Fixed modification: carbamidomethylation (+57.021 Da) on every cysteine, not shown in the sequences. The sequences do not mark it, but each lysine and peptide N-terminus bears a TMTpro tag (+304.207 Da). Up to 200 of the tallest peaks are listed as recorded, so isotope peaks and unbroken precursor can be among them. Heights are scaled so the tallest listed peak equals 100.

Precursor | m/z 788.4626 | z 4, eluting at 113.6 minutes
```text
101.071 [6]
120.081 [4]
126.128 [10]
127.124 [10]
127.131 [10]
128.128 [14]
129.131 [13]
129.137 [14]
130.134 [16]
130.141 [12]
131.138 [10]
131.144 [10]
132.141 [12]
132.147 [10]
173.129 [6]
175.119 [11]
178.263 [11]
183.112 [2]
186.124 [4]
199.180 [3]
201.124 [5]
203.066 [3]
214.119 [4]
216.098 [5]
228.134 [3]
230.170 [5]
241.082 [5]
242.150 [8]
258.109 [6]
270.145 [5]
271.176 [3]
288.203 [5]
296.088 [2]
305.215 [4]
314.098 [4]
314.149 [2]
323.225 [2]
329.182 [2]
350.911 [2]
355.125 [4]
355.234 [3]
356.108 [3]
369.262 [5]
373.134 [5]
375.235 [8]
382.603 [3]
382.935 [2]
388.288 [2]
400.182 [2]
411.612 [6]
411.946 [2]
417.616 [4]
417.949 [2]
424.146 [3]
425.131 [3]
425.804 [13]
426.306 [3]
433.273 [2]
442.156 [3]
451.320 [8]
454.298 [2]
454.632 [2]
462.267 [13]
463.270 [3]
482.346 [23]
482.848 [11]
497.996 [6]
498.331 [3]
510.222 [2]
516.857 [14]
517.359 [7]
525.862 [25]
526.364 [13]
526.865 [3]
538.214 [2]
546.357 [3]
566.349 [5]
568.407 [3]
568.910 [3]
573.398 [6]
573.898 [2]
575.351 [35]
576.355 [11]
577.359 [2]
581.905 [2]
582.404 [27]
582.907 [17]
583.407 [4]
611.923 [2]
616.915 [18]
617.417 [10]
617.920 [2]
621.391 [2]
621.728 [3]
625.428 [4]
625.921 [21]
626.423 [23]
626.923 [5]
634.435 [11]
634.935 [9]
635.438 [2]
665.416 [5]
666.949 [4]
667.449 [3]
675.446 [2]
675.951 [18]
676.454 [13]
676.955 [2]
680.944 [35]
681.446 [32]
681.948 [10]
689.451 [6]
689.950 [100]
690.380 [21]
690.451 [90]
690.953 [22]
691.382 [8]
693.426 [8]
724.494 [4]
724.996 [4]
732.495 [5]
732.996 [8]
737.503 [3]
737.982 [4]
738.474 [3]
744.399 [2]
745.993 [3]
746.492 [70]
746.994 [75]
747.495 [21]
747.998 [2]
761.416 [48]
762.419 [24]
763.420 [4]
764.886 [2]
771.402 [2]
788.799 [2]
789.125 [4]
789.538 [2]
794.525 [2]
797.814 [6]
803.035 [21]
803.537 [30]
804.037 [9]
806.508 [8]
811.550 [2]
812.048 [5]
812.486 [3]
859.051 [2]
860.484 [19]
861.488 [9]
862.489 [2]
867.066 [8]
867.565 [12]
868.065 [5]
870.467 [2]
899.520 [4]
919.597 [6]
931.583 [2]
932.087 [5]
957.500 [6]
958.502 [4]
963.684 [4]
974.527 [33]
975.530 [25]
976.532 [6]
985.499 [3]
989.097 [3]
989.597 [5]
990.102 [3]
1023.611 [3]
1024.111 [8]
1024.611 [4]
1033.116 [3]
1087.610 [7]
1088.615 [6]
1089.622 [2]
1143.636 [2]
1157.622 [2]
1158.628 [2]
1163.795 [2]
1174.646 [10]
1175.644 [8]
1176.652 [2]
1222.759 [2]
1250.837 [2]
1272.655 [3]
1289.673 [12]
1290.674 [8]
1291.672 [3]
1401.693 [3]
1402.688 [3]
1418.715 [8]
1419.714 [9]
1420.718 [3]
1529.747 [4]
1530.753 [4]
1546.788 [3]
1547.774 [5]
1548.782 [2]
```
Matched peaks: y(1) = 175.119, y(2) = 288.203, y(3) = 375.235, y(4) = 462.267, y(5) = 575.351, y(6) = 690.380, y(7) = 761.416, y(8) = 860.484, y(9) = 974.527, y(10) = 1087.610, y(11) = 1174.646, y(12) = 1289.673, y(13) = 1418.715, b(1)²⁺ = 369.262, b(2)²⁺ = 425.804, b(3) = 963.684, b(3)²⁺ = 482.346, b(4)²⁺ = 525.862, b(5) = 1163.795, b(5)²⁺ = 582.404, b(6) = 1250.837, b(6)²⁺ = 625.921, b(7)²⁺ = 689.950, b(8)²⁺ = 746.492, b(9)²⁺ = 803.035, b(10)²⁺ = 867.066, b(11)²⁺ = 931.583, b(12)²⁺ = 989.097, y(2)-NH3 = 271.176, y(9)-NH3 = 957.500, y(11)-NH3 = 1157.622, y(12)-NH3 = 1272.655, y(13)-NH3 = 1401.693, y(14)-NH3 = 1529.747, y(14)-H2O²⁺ = 764.886, b(4)-H2O²⁺ = 516.857, b(5)-H2O²⁺ = 573.398, b(6)-H2O²⁺ = 616.915, b(7)-H2O²⁺ = 680.944, b(8)-NH3²⁺ = 737.982, b(9)-NH3²⁺ = 794.525, b(13)-H2O²⁺ = 1023.611, int. IS-CO = 173.129, int. IS-H2O = 183.112, int. NV-CO = 186.124, int. IS = 201.124, int. DS = 203.066, int. NV = 214.119, int. SQ = 216.098, int. LN = 228.134, int. QL = 242.150, int. QE = 258.109, int. LSQ = 329.182, int. QED-H2O = 355.125, int. QLL = 355.234, int. QED = 373.134, int. NVAD = 400.182, Q immonium = 101.071, cleaved tag = 305.215, tag reporter = 126.128, tag reporter = 127.124, tag reporter = 127.131, tag reporter = 128.128, tag reporter = 129.131, tag reporter = 129.137, tag reporter = 130.134, tag reporter = 130.141, tag reporter = 131.138, tag reporter = 131.144, tag reporter = 132.141, tag reporter = 132.147, b(2)²⁺ isotope = 426.306, y(4) isotope = 463.270, b(3)²⁺ isotope = 482.848, b(4)-H2O²⁺ isotope = 517.359, b(4)²⁺ isotope = 526.364, b(4)²⁺ 2nd isotope = 526.865, b(5)-H2O²⁺ isotope = 573.898, y(5) isotope = 576.355, y(5) 2nd isotope = 577.359, b(5)²⁺ isotope = 582.907, b(5)²⁺ 2nd isotope = 583.407, b(6)-H2O²⁺ isotope = 617.417, b(6)-H2O²⁺ 2nd isotope = 617.920, b(6)²⁺ isotope = 626.423, b(6)²⁺ 2nd isotope = 626.923, b(7)-H2O²⁺ isotope = 681.446, b(7)-H2O²⁺ 2nd isotope = 681.948, b(7)²⁺ isotope = 690.451, b(7)²⁺ 2nd isotope = 690.953, y(6) isotope = 691.382, b(8)²⁺ isotope = 746.994, b(8)²⁺ 2nd isotope = 747.495, b(8)²⁺ 3rd isotope = 747.998, y(7) isotope = 762.419, y(7) 2nd isotope = 763.420, b(9)²⁺ isotope = 803.537, b(9)²⁺ 2nd isotope = 804.037, y(8) isotope = 861.488, y(8) 2nd isotope = 862.489, b(10)²⁺ isotope = 867.565, b(10)²⁺ 2nd isotope = 868.065, b(11)²⁺ isotope = 932.087, y(9)-NH3 isotope = 958.502, y(9) isotope = 975.530, y(9) 2nd isotope = 976.532, b(12)²⁺ isotope = 989.597, b(12)²⁺ 2nd isotope = 990.102, y(10) isotope = 1088.615, y(10) 2nd isotope = 1089.622, y(11)-NH3 isotope = 1158.628, y(11) isotope = 1175.644, y(11) 2nd isotope = 1176.652, y(12) isotope = 1290.674, y(12) 2nd isotope = 1291.672, y(13)-NH3 isotope = 1402.688, y(13) isotope = 1419.714, y(13) 2nd isotope = 1420.718, y(14)-NH3 isotope = 1530.753
Proposed sequence: KIISLSQLLQEDSLNVADLSSLR, very strong
PTMs: only the fixed ones
Elemental formula: C126[13C]14H242N32[15N]4O44
Monoisotopic mass: 3149.8157 Da
Error: +1.8 ppm
Explained intensity: 81%
Cleavages seen: 22 of 22
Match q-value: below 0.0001
Protein's organism: Mus musculus

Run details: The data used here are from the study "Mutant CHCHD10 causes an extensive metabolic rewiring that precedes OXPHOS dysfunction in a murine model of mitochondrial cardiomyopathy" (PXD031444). This sample is of Mus musculus origin. The sample: material: heart. Cleavage enzyme: trypsin. The measurements used Orbitrap Fusion Lumos as the mass spectrometer and HCD for fragmentation.